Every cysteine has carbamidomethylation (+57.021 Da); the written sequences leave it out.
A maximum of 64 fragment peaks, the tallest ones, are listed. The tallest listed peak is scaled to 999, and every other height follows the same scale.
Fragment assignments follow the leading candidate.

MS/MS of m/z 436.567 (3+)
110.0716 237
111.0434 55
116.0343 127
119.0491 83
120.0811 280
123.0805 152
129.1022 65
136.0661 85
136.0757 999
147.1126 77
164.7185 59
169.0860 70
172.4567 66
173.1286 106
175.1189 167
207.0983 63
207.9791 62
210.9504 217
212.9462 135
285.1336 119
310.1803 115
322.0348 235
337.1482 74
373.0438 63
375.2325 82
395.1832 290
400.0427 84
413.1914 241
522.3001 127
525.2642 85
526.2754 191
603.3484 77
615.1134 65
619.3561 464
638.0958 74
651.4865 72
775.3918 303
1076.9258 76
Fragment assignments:
175.1189	y1
375.2325	y3
522.3001	y4
619.3561	y5
310.1803	y5++
285.1336	b2
413.1914	b3
207.0983	b3++
526.2754	b4
395.1832	b3-H2O
110.0716	imm(H)
120.0811	imm(F)
136.0757	imm(Y)
Top hit: HFQIYPFSLR, confident, 99%
Chemical formula: C64H90N16O14
Share of listed intensity explained: 57%
Species: Mus musculus
Residues the ladder does not order: H1-F2, S8-L9

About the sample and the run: The sample derives from Mus musculus. Sample conditions: strain: E14 mouse embryonic stem cells; material: cell lysate; genotype: stable expression of human PADI4; extract: cyclic peptide pull-down. Cleavage enzyme: trypsin. Spectra were acquired by HCD fragmentation; the instrument was Q Exactive.